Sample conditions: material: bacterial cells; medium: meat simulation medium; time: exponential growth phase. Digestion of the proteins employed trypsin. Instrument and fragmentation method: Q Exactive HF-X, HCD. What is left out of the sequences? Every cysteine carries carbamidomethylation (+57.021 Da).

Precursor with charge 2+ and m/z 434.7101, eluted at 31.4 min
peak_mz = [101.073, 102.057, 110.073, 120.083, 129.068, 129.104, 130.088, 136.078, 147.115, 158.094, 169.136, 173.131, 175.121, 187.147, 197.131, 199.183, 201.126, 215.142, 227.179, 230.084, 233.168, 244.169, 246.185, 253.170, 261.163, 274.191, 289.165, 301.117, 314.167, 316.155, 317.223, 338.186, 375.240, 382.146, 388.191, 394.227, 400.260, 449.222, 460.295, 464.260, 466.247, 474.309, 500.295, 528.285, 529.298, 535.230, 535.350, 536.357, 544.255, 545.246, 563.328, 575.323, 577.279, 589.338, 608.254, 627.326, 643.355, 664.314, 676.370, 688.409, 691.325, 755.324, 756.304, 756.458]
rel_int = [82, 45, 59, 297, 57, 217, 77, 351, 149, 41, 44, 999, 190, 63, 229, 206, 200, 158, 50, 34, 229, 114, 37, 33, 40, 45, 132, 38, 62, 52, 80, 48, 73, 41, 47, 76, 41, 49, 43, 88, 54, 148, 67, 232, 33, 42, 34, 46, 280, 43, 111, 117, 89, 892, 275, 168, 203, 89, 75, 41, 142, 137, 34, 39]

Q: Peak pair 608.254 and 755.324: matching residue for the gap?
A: Gap of 147.070 observed, consistent with residue mass 147.068 for phenylalanine (F).

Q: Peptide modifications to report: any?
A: Yes, list oxidation on M4.

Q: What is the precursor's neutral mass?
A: From (m/z − 1.00728) × 2 we get 867.406 Da.

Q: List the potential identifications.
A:
- IFGM(ox)DNR	98%

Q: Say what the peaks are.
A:
120.08	F immonium
158.09	y1-NH3
175.12	y1
233.17	a2
261.16	b2
289.17	y2
544.26	y5-CH4SO
608.25	y5
691.33	y6-CH4SO
755.32	y6